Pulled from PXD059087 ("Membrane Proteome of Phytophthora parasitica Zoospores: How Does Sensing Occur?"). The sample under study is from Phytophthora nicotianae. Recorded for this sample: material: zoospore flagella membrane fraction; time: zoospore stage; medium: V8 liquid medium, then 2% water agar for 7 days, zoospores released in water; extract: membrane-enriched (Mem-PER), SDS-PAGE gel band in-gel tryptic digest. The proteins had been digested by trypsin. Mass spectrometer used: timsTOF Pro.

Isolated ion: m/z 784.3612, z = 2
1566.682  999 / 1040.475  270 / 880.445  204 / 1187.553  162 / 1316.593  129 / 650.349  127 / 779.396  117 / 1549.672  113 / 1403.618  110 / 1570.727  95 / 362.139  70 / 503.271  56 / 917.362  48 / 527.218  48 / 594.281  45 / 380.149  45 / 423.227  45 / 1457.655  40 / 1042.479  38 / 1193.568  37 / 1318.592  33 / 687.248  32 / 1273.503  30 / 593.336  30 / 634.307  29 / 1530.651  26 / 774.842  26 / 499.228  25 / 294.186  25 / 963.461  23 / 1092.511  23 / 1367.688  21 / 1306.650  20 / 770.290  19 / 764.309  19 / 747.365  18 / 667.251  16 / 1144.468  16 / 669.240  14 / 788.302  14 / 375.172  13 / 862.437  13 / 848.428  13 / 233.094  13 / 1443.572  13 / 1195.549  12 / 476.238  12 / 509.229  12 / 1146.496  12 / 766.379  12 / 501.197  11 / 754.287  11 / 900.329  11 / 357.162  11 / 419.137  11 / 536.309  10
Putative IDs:
- C[Carbamidomethyl]TITEDTIMPC[Carbamidomethyl]VK, probability 90%
Modifications: carbamidomethylation on C1 and carbamidomethylation on C11 | Backbone bonds with an ion: 7 of 12 | Measured neutral mass: 1566.708 Da | Residues whose order the peaks leave open: C1-T2, T7-I8, P10-K13
Peak identities: 1403.62 -> b12-H2O; 503.27 -> y4; 1193.57 -> y10; 634.31 -> y5; 963.46 -> y8; 1092.51 -> y9; 1306.65 -> y11; 375.17 -> b3; 848.43 -> y7; 357.16 -> b3-H2O